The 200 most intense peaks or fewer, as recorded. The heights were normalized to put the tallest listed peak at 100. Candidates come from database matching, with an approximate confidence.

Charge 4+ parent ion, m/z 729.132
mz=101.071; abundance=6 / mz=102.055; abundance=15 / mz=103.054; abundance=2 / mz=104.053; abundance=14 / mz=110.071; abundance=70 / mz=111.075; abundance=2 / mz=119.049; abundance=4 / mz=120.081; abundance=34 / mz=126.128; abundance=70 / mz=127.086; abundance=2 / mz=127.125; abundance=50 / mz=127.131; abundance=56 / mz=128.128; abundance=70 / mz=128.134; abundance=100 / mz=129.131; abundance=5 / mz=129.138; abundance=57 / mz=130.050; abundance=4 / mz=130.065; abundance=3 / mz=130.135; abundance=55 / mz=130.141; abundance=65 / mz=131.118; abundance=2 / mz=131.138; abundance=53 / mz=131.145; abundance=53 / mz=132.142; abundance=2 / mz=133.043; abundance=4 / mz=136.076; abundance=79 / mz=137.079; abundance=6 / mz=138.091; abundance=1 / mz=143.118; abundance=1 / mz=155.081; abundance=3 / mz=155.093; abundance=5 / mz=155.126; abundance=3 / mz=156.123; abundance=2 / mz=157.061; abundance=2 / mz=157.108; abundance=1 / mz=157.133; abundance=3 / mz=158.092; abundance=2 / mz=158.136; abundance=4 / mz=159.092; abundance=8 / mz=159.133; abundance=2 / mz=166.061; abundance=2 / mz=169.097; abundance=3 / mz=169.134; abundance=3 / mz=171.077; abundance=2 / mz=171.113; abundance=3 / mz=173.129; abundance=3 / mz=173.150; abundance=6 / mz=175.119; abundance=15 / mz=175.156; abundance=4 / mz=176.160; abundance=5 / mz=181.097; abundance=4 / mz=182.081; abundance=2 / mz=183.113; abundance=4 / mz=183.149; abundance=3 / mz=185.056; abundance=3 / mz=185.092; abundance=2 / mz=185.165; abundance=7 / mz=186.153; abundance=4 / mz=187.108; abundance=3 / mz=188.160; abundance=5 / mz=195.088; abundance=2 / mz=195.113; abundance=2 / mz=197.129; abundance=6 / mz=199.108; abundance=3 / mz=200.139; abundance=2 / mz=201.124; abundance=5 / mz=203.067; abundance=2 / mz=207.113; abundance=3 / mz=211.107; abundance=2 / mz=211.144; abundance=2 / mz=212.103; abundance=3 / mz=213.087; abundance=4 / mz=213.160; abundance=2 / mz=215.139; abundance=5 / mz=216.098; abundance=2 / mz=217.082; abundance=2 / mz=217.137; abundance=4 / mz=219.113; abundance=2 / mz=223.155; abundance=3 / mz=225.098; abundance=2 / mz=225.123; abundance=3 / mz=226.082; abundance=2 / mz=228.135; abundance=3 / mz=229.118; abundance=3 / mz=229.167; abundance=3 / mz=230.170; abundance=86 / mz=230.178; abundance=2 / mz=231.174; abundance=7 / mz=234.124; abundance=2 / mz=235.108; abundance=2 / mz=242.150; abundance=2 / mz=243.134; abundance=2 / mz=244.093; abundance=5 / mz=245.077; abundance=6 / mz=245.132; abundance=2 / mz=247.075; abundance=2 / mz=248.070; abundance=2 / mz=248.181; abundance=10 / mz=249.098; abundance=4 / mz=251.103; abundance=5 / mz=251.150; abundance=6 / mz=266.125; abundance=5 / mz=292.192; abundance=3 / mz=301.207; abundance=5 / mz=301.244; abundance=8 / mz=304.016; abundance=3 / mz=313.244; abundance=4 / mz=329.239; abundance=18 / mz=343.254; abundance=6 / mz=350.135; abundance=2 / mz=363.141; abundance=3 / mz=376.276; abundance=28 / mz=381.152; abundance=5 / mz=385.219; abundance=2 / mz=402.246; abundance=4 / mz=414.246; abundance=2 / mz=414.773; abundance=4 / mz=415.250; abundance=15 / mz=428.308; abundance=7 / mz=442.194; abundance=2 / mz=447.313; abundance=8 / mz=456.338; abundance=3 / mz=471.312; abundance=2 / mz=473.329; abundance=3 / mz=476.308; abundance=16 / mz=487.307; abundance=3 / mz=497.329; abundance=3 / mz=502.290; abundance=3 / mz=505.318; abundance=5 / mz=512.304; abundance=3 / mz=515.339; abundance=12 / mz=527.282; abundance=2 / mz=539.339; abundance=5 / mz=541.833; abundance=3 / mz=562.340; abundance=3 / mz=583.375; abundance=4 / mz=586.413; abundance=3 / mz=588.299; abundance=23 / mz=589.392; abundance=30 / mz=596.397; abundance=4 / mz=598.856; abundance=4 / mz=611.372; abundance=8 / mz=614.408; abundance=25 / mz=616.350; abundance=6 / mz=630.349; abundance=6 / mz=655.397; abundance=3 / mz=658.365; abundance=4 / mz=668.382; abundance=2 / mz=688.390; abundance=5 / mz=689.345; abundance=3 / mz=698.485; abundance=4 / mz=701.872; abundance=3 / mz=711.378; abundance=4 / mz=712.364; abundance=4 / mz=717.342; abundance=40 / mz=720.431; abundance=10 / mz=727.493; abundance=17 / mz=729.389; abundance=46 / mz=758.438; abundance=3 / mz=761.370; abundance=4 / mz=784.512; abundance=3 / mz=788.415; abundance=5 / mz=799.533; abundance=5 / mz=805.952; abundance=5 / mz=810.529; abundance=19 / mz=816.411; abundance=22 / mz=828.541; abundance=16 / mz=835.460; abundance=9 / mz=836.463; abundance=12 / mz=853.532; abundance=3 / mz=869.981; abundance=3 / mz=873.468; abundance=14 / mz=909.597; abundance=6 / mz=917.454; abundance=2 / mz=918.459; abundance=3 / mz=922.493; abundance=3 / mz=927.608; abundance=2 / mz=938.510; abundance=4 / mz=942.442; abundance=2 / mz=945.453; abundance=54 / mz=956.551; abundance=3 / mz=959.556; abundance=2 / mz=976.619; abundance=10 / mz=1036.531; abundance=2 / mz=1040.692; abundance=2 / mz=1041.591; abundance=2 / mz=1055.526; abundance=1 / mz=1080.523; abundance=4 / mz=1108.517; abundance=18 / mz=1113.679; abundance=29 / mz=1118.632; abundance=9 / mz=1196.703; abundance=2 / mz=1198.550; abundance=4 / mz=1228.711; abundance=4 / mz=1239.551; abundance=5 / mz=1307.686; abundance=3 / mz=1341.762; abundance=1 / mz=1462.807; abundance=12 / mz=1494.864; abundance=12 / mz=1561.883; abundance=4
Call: (tmt)-WGDEVEYMLVSFDHENK(tmt)K(tmt)
Est. probability: 0.99
Modifications: a TMT 6/10/11-plex tag on the N-terminus, a TMT 6/10/11-plex tag on K17 and a TMT 6/10/11-plex tag on K18
Calculated monoisotopic mass: 2912.4987 Da
Share of listed intensity explained: 64%
Bonds covered: 13 of 17
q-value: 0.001
From protein: Glutamate--cysteine ligase catalytic subunit (GCLC, P48506)
Position in protein: 47-64
Protein's organism: Homo sapiens
Neutral mass: 2912.499 Da
Matched peaks:
- imm(E), 102.055
- imm(M), 104.053
- imm(H), 110.071
- imm(H)+i, 111.075
- imm(F), 120.081
- tag reporter, 126.128
- tag reporter, 127.125
- tag reporter, 127.131
- tag reporter, 128.128
- tag reporter, 128.134
- tag reporter, 129.131
- tag reporter, 129.138
- tag reporter, 130.135
- tag reporter, 130.141
- tag reporter, 131.138
- tag reporter, 131.145
- tag reporter+i, 132.142
- imm(Y), 136.076
- imm(Y)+i, 137.079
- imm(W), 159.092
- internal VS-H2O, 169.097
- internal LV-CO, 185.165
- internal VS, 187.108
- internal EV-CO, 201.124
- internal SF-CO, 207.113
- internal EV-H2O, 211.107
- internal LV, 213.160
- internal EN-CO, 216.098
- internal DE-CO, 217.082
- internal ML-CO, 217.137
- internal EN-H2O, 226.082
- internal EV, 229.118
- tag ion, 230.170
- tag ion+i, 231.174
- internal SF, 235.108
- internal EN, 244.093
- internal DE, 245.077
- internal ML, 245.132
- internal SFD, 350.135
- internal HEN-H2O, 363.141
- y1, 376.276
- internal HEN, 381.152
- b3, 588.299
- y7^2, 688.390
- a4, 689.345
- b4, 717.342
- a5, 788.415
- b5, 816.411
- a6, 917.454
- b6, 945.453
- y4, 976.619
- a7, 1080.523
- b7, 1108.517
- y5, 1113.679
- y6, 1228.711
- b8, 1239.551
- y8, 1462.807
- y9, 1561.883

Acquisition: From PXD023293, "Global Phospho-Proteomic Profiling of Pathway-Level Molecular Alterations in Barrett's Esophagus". Species of origin: Homo sapiens. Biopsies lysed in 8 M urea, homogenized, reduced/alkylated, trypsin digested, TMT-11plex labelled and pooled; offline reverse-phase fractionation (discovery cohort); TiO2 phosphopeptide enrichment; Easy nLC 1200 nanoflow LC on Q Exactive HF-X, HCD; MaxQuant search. Sample conditions: material: esophageal biopsy; multiplexed: Barrett's esophagus, paired adjacent normal and non-Barrett's control biopsies. The digest was prepared with trypsin. Measurements were performed with Q Exactive HF-X as the instrument. Peaks come from MaxQuant's processed lists, in which most multiply charged fragments are given as 1+.